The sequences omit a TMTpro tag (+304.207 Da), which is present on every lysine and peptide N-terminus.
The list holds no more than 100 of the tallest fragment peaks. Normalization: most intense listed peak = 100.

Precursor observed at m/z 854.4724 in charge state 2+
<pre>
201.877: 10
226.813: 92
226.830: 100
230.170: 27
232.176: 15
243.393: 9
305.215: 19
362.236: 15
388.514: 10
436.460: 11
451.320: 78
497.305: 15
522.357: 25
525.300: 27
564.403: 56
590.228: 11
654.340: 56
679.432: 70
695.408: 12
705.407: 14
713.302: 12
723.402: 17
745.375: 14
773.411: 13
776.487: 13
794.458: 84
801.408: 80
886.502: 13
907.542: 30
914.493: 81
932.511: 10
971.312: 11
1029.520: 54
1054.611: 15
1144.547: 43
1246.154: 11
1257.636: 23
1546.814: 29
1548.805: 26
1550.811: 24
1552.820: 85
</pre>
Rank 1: GYEFIN[+0.9840]DIK [0.99]
Formula: C67[13C]14H124N12[15N]4O23 | Precursor mass error: -4.3 ppm | Share of listed intensity explained: 57% | Bond coverage: 8 of 8 | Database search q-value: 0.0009 | Precursor neutral mass: 1706.930 Da | Stretches of unproven order: none
Annotation: [(305.22, "tag ion"), (362.24, "b_1"), (451.32, "y_1"), (497.31, "a_2"), (525.30, "b_2"), (564.40, "y_2"), (654.34, "b_3"), (679.43, "y_3"), (773.41, "a_4"), (794.46, "y_4"), (801.41, "b_4"), (886.50, "a_5"), (907.54, "y_5"), (914.49, "b_5"), (1029.52, "b_6"), (1054.61, "y_6"), (1144.55, "b_7"), (1257.64, "b_8")]

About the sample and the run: Protein digestion was performed with trypsin. The instrument was Orbitrap Fusion Lumos.